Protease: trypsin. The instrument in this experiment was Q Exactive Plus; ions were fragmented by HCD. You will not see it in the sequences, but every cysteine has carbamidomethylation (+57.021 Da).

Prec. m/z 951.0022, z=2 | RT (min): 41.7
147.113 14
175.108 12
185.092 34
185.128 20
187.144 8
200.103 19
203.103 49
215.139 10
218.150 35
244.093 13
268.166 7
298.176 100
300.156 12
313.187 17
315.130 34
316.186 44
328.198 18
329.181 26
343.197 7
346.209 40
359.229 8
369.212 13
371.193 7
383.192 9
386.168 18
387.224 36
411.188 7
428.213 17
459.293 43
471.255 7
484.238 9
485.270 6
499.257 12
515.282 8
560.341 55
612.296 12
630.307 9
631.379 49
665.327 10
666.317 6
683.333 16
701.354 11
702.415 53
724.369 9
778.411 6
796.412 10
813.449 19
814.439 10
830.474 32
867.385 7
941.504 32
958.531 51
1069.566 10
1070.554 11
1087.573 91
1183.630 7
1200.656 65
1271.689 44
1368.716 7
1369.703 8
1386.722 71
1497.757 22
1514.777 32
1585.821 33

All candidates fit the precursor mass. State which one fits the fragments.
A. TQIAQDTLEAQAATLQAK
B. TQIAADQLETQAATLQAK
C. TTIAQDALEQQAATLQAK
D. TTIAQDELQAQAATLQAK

TTIAQDALEQQAATLQAK, labeled C.

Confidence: 99%
Peak identities:
  147.113 y1
  175.108 a2
  185.092 b2-H2O
  185.128 int IA
  187.144 int TI-CO
  200.103 int AQ
  203.103 b2
  215.139 int TI
  218.150 y2
  244.093 int QD
  298.176 b3-H2O
  300.156 int DAL
  313.187 int IAQ
  315.130 int AQD
  316.186 b3
  328.198 y3-H2O
  329.181 y3-NH3
  343.197 int TLQ
  346.209 y3
  359.229 a4
  369.212 b4-H2O
  371.193 int LEQ
  386.168 int EQQ
  387.224 b4
  428.213 int IAQD
  459.293 y4
  471.255 y9-NH3²⁺
  515.282 b5
  560.341 y5
  612.296 b6-H2O
  630.307 b6
  631.379 y6
  683.333 b7-H2O
  702.415 y7
  813.449 y8-NH3
  830.474 y8
  941.504 y9-NH3
  958.531 y9
  1069.566 y10-H2O
  1070.554 y10-NH3
  1087.573 y10
  1183.630 y11-NH3
  1200.656 y11
  1271.689 y12
  1368.716 y13-H2O
  1369.703 y13-NH3
  1386.722 y13
  1497.757 y14-NH3
  1514.777 y14
  1585.821 y15